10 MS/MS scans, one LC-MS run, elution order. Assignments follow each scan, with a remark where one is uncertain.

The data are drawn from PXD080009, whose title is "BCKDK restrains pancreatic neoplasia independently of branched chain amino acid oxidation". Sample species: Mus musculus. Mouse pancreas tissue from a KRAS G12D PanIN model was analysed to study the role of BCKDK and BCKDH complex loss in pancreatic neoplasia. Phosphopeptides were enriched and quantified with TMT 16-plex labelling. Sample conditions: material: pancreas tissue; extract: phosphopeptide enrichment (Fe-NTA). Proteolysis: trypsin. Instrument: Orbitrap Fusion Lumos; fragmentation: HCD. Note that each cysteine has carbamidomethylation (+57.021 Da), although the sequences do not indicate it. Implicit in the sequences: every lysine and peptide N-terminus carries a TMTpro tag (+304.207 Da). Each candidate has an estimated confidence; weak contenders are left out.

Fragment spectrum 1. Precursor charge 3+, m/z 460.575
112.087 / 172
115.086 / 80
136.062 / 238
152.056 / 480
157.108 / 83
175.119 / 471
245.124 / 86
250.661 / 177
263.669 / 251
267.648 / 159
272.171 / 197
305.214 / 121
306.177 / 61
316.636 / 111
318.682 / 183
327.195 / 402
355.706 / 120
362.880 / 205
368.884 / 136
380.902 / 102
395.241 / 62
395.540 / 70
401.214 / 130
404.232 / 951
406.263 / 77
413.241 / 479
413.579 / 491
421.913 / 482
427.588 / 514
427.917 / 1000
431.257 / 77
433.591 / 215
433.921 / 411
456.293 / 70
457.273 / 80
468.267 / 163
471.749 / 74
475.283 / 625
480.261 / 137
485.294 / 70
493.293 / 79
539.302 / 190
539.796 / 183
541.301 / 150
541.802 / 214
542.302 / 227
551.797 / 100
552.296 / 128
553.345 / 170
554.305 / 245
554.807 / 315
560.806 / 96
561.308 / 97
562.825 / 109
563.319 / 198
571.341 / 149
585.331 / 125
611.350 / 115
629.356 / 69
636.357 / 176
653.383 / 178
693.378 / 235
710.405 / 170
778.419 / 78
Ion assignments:
m/z 175.119: y1
m/z 272.171: y2
m/z 485.294: y4
m/z 653.383: y6
m/z 327.195: y6++
m/z 710.405: y7
m/z 355.706: y7++
m/z 404.232: y8++
m/z 406.263: b1
m/z 157.108: y1-H2O
m/z 468.267: y4-NH3
m/z 539.302: y5-NH3
m/z 636.357: y6-NH3
m/z 318.682: y6-NH3++
m/z 693.378: y7-NH3
m/z 475.283: b2-H3PO4
m/z 629.356: b4-H3PO4
m/z 427.917: precursor-H3PO4+++
m/z 112.087: imm R-NH3
m/z 305.214: tag ion
Top candidate: TS(ph)PGPAGRPR
How sure: 98%
Modified residues: phosphorylation on S2; Chemical formula: C49[13C]7H96N17[15N]2O19P; Matched intensity: 41%

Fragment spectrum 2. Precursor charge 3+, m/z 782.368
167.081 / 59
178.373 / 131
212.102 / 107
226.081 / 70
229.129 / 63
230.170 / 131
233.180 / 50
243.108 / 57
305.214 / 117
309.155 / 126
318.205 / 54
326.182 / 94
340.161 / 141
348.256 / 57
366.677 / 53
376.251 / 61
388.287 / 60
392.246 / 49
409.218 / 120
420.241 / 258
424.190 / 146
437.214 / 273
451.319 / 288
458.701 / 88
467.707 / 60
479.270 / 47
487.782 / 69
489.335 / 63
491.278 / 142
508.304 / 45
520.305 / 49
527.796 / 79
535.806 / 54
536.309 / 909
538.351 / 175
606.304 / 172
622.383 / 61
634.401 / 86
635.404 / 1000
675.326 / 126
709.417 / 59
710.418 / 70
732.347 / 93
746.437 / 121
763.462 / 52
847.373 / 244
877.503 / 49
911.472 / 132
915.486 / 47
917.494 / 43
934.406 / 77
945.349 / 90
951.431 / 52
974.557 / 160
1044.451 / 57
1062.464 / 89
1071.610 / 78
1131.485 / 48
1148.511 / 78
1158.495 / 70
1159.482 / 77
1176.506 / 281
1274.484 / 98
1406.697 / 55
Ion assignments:
m/z 451.319: y1
m/z 538.351: y2
m/z 635.404: y3
m/z 318.205: y3++
m/z 763.462: y4
m/z 877.503: y5
m/z 974.557: y6
m/z 487.782: y6++
m/z 1071.610: y7
m/z 536.309: y7++
m/z 420.241: b1
m/z 491.278: b2
m/z 606.304: b3
m/z 945.349: b6
m/z 1274.484: b9
m/z 746.437: y4-NH3
m/z 479.270: y6-NH3++
m/z 527.796: y7-NH3++
m/z 675.326: b4-H3PO4
m/z 732.347: b5-H3PO4
m/z 847.373: b6-H3PO4
m/z 934.406: b7-H3PO4
m/z 1062.464: b8-H3PO4
m/z 1176.506: b9-H3PO4
m/z 392.246: a1
m/z 212.102: internal NP
m/z 243.108: internal QN
m/z 309.155: internal NPP
m/z 340.161: internal QNP
m/z 437.214: internal QNPP
m/z 305.214: tag ion
Top candidate: DADS(ph)GDSQNPPNQPSK
How sure: 99%
Modified residues: phosphorylation on S4; Chemical formula: C81[13C]14H152N23[15N]4O39P; Matched intensity: 70%

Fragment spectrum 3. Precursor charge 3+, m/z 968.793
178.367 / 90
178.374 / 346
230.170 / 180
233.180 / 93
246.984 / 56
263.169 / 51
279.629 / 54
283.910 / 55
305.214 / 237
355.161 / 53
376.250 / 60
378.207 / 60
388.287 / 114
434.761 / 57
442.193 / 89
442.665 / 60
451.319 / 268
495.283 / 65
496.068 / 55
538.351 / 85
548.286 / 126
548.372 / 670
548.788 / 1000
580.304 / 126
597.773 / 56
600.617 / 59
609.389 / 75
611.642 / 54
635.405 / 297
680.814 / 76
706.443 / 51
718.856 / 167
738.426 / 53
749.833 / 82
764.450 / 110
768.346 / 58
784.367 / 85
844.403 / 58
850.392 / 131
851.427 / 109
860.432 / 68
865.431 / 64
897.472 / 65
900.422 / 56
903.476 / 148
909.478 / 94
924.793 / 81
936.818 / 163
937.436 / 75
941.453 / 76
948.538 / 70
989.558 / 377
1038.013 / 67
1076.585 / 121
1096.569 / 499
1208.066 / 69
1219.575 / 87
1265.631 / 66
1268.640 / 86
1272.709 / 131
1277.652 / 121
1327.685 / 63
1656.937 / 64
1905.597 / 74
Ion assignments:
m/z 451.319: y1
m/z 548.372: y2
m/z 635.405: y3
m/z 764.450: y4
m/z 989.558: y6
m/z 495.283: y6++
m/z 1076.585: y7
m/z 1272.709: y9
m/z 376.250: b1
m/z 597.773: b8++
m/z 1096.569: b8-H3PO4
m/z 548.788: b8-H3PO4++
m/z 680.814: b10-H3PO4++
m/z 355.161: internal PQE
m/z 442.193: internal SPQE
m/z 305.214: tag ion
Top candidate: ASSSYRGT(ph)PS(ph)SSPVSPQESPK
How sure: 30%
Not ruled out: ASSSYRGT(ph)PSSS(ph)PVSPQESPK, probability 15%; ASS(ph)SYRGTPS(ph)SSPVSPQESPK, probability 10%; AS(ph)SSYRGTPS(ph)SSPVSPQESPK, probability 10%

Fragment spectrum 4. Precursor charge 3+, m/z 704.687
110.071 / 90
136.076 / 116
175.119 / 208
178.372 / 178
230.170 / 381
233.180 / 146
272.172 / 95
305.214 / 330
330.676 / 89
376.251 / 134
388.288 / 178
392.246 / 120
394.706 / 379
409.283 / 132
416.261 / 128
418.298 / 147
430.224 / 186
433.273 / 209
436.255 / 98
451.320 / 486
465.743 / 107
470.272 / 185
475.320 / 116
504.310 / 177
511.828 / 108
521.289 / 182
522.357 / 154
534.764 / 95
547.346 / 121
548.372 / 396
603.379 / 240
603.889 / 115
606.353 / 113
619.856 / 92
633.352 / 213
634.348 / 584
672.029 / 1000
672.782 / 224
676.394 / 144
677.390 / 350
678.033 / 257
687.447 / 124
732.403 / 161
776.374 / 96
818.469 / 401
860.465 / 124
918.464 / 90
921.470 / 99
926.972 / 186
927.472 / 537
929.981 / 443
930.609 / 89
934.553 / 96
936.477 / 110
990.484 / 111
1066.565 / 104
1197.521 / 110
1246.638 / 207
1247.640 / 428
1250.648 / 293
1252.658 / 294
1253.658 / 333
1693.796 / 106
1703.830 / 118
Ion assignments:
m/z 175.119: y1
m/z 409.283: y4++
m/z 619.856: y7++
m/z 392.246: b1
m/z 521.289: b2
m/z 687.447: y3-NH3
m/z 776.374: b5-H3PO4
m/z 1197.521: b8-H3PO4
m/z 672.029: precursor-H3PO4+++
m/z 136.076: imm Y
m/z 305.214: tag ion
Top candidate: SEGS(ph)EYEEIPKR
How sure: 65%
Not ruled out: SEGS(ph)EYEELPKR, probability 25%

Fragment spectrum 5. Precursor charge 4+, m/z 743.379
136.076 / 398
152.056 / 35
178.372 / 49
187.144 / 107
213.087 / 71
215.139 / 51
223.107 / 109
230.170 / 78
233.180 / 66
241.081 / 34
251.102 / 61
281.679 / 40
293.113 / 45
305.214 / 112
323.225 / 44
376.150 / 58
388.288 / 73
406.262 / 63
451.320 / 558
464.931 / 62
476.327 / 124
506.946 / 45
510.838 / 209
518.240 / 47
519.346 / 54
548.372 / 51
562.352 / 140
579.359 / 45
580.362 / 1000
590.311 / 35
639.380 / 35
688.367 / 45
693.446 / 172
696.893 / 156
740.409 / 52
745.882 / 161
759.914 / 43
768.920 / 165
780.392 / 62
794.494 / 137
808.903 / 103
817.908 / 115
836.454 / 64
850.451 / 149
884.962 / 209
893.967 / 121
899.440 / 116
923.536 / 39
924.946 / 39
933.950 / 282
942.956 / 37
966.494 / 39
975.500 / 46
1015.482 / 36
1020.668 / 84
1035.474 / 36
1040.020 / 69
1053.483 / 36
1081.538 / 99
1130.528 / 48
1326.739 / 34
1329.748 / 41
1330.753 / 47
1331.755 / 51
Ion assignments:
m/z 451.320: y1
m/z 580.362: y2
m/z 693.446: y3
m/z 794.494: y4
m/z 923.536: y5
m/z 406.262: b1
m/z 519.346: b2
m/z 476.327: b3++
m/z 688.367: b6++
m/z 745.882: b7++
m/z 817.908: b9++
m/z 899.440: b10++
m/z 942.956: b11++
m/z 562.352: y2-H2O
m/z 281.679: y2-H2O++
m/z 1020.668: b4-H3PO4
m/z 510.838: b4-H3PO4++
m/z 639.380: b6-H3PO4++
m/z 696.893: b7-H3PO4++
m/z 740.409: b8-H3PO4++
m/z 780.392: b8-H2O++
m/z 768.920: b9-H3PO4++
m/z 808.903: b9-H2O++
m/z 850.451: b10-H3PO4++
m/z 893.967: b11-H3PO4++
m/z 933.950: b11-H2O++
m/z 975.500: b12-H3PO4++
m/z 1015.482: b12-H2O++
m/z 1040.020: b13-H3PO4++
m/z 1130.528: b14-H2O++
m/z 187.144: internal TI-CO
m/z 215.139: internal TI
m/z 223.107: internal YS-CO
m/z 251.102: internal YS
m/z 293.113: internal YE
m/z 136.076: imm Y
m/z 305.214: tag ion
Top candidate: TIKS(ph)PCDSGYSYETIEK
How sure: 99%
Modified residues: phosphorylation on S4; Chemical formula: C109[13C]21H208N23[15N]6O44PS; Matched intensity: 78%

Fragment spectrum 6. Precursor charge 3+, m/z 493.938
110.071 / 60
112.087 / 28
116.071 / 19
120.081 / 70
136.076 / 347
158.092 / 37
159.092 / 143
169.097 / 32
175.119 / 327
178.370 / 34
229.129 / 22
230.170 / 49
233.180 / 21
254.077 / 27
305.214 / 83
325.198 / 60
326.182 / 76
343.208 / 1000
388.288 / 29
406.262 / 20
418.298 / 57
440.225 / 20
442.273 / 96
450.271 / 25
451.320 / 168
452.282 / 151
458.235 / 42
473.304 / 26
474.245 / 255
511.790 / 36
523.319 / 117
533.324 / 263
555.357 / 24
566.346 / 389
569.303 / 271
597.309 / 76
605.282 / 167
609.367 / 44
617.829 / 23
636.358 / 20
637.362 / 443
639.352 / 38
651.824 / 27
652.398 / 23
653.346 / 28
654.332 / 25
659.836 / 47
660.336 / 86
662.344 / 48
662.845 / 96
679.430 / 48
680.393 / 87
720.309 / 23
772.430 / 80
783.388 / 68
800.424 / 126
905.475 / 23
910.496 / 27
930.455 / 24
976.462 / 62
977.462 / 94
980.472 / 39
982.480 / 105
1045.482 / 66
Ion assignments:
m/z 175.119: y1
m/z 343.208: y3
m/z 458.235: y4
m/z 474.245: y7++
m/z 418.298: b1
m/z 533.324: b2
m/z 680.393: b3
m/z 511.790: b5++
m/z 569.303: b6++
m/z 617.829: b7++
m/z 653.346: b8++
m/z 158.092: y1-NH3
m/z 229.129: y2-NH3
m/z 325.198: y3-H2O
m/z 326.182: y3-NH3
m/z 440.225: y4-H2O
m/z 597.309: y5-NH3
m/z 783.388: y6-NH3
m/z 930.455: y7-NH3
m/z 1045.482: y8-NH3
m/z 652.398: a3
m/z 169.097: internal PA
m/z 605.282: internal DFWR
m/z 112.087: imm R-NH3
m/z 120.081: imm F
m/z 159.092: imm W
m/z 305.214: tag ion
Top candidate: LDFWRDPAR
How sure: 99%
Modified residues: only the fixed ones; Chemical formula: C62[13C]7H103N17[15N]2O17; Matched intensity: 52%

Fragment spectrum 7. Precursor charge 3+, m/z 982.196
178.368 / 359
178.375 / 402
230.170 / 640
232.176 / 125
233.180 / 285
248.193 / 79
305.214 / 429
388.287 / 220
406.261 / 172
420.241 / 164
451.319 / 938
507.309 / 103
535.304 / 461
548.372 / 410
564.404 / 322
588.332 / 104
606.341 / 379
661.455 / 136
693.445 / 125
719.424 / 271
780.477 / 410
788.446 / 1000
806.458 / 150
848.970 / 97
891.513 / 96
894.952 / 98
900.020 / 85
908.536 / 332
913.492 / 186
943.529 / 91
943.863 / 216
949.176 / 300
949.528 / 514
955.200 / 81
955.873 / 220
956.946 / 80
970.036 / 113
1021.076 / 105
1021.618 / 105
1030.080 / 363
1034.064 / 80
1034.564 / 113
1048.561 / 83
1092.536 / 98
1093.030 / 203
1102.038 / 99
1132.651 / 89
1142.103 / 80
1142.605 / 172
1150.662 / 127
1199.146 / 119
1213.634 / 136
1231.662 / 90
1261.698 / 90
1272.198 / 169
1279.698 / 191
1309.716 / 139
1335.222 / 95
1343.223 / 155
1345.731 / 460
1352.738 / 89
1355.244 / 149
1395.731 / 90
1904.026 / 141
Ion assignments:
m/z 451.319: y1
m/z 564.404: y2
m/z 693.445: y3
m/z 780.477: y4
m/z 908.536: y5
m/z 1021.618: y6
m/z 1150.662: y7
m/z 1279.698: y8
m/z 900.020: y10++
m/z 1030.080: y12++
m/z 406.261: b1
m/z 535.304: b2
m/z 606.341: b3
m/z 719.424: b4
m/z 891.513: y5-NH3
m/z 1132.651: y7-H2O
m/z 1261.698: y8-H2O
m/z 1021.076: y12-H2O++
m/z 588.332: b3-H2O
m/z 788.446: b5-H3PO4
m/z 1048.561: b7-H3PO4
m/z 848.970: b10-H3PO4++
m/z 913.492: b11-H3PO4++
m/z 970.036: b12-H3PO4++
m/z 1034.064: b13-H3PO4++
m/z 1142.103: b15-H3PO4++
m/z 507.309: a2
m/z 949.528: precursor-H3PO4+++
m/z 305.214: tag ion
m/z 1034.564: b13-H3PO4++ M+1
m/z 1142.605: b15-H3PO4++ M+1
Top candidate: TEALS(ph)PYSKEEIQSEIK
How sure: 98%
Modified residues: phosphorylation on S5; Chemical formula: C109[13C]21H214N23[15N]6O44P; Matched intensity: 55%

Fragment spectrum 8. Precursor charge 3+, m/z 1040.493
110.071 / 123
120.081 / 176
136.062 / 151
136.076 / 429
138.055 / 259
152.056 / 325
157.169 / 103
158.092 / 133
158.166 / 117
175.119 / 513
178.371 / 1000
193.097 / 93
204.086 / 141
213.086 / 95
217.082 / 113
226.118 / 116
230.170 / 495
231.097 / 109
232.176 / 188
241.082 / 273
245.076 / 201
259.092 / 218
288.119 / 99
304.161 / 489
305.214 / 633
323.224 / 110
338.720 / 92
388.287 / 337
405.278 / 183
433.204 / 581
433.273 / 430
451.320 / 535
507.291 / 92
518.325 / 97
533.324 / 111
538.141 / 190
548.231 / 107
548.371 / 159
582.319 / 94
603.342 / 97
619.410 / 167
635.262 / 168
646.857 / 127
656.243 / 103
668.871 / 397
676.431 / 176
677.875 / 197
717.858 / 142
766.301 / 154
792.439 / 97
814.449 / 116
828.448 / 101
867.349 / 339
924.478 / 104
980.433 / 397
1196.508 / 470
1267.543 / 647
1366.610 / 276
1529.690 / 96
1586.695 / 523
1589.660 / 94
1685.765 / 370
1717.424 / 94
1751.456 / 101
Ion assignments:
m/z 175.119: y1
m/z 304.161: y2
m/z 433.204: y3
m/z 548.231: y4
m/z 635.262: y5
m/z 766.301: y6
m/z 867.349: y7
m/z 980.433: y8
m/z 1196.508: y10
m/z 1267.543: y11
m/z 1366.610: y12
m/z 1586.695: y14
m/z 1685.765: y15
m/z 433.273: b1
m/z 717.858: b7++
m/z 158.092: y1-NH3
m/z 603.342: b3-H3PO4
m/z 518.325: b4-H3PO4++
m/z 668.871: b7-H3PO4++
m/z 828.448: b10-H3PO4++
m/z 405.278: a1
m/z 217.082: internal SE
m/z 231.097: internal EE-CO
m/z 241.082: internal EE-H2O
m/z 245.076: internal ED
m/z 259.092: internal EE
m/z 288.119: internal ASE
m/z 136.076: imm Y
m/z 305.214: tag ion
Top candidate: QTS(ph)KGEDVGYVASEITMSDEER
How sure: 65%
Not ruled out: QT(ph)SKGEDVGYVASEITMSDEER, probability 35%

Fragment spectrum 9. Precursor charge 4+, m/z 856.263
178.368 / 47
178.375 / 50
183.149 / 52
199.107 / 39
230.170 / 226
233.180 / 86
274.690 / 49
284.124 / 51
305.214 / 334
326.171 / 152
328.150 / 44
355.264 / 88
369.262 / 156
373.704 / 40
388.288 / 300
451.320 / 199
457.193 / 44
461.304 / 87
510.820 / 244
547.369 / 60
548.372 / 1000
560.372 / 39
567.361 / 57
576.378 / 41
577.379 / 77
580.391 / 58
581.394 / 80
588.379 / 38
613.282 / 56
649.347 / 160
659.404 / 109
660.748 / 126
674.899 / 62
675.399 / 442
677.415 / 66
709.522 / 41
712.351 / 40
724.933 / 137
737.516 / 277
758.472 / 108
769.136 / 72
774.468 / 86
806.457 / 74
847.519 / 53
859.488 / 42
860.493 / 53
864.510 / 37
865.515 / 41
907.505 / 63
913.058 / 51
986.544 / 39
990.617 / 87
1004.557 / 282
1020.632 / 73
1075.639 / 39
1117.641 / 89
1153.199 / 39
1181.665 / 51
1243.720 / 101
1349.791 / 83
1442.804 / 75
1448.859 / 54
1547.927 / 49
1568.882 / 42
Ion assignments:
m/z 451.320: y1
m/z 548.372: y2
m/z 274.690: y2++
m/z 677.415: y3
m/z 806.457: y4
m/z 907.505: y5
m/z 1004.557: y6
m/z 1117.641: y7
m/z 1442.804: y10
m/z 737.516: b1
m/z 369.262: b1++
m/z 1020.632: b4
m/z 510.820: b4++
m/z 567.361: b5++
m/z 1349.791: b7
m/z 675.399: b7++
m/z 1448.859: b8
m/z 724.933: b8++
m/z 1547.927: b9
m/z 774.468: b9++
m/z 990.617: b10++
m/z 660.748: b10+++
m/z 1153.199: b13++
m/z 769.136: b13+++
m/z 659.404: y3-H2O
m/z 986.544: y6-H2O
m/z 709.522: a1
m/z 199.107: internal PT
m/z 284.124: internal PAD
m/z 326.171: internal PID
m/z 328.150: internal PTE
m/z 457.193: internal PTEE
m/z 613.282: internal PADITD
m/z 758.472: internal KPID
m/z 305.214: tag ion
Top candidate: KPADITDVVKPIDLPTEEPK
How sure: 99%
Modified residues: only the fixed ones; Chemical formula: C131[13C]28H265N27[15N]8O45; Matched intensity: 70%

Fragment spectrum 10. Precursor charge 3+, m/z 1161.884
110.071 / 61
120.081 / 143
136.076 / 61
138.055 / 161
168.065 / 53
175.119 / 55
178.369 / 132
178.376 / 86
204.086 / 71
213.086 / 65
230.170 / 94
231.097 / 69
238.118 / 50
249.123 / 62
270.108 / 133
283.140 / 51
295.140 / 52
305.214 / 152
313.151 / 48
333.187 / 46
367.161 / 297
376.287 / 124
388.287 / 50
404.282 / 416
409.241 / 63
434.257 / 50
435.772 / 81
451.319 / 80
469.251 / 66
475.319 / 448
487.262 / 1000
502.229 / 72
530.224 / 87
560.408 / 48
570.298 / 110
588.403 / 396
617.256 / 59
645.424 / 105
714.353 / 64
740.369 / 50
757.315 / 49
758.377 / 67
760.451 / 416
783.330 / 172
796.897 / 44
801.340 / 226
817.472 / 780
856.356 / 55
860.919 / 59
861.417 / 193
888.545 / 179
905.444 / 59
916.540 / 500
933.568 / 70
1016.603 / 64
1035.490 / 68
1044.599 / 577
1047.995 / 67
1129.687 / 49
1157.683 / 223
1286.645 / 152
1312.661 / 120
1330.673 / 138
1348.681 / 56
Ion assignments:
m/z 175.119: y1
m/z 333.187: y3
m/z 487.262: y5
m/z 856.356: y8
m/z 404.282: b1
m/z 475.319: b2
m/z 588.403: b3
m/z 645.424: b4
m/z 760.451: b5
m/z 817.472: b6
m/z 916.540: b7
m/z 1044.599: b8
m/z 1157.683: b9
m/z 469.251: y5-H2O
m/z 570.298: y6-H3PO4
m/z 758.377: y8-H3PO4
m/z 905.444: y9-H3PO4
m/z 1330.673: y14-H3PO4
m/z 376.287: a1
m/z 560.408: a3
m/z 888.545: a7
m/z 1016.603: a8
m/z 1129.687: a9
m/z 270.108: internal PGD
m/z 313.151: internal PGGT
m/z 367.161: internal PPGD
m/z 530.224: internal PPGDY
m/z 617.256: internal PPGDYS
m/z 120.081: imm F
m/z 136.076: imm Y
m/z 305.214: tag ion
Top candidate: VALGDGVQLPPGDYSTT(ph)PGGTLFSTT(ph)PGGTR
How sure: 40%
Not ruled out: VALGDGVQLPPGDY(ph)STTPGGTLFSTT(ph)PGGTR, probability 20%; VALGDGVQLPPGDYS(ph)TTPGGTLFSTT(ph)PGGTR, probability 20%; VALGDGVQLPPGDYST(ph)TPGGTLFSTT(ph)PGGTR, probability 10%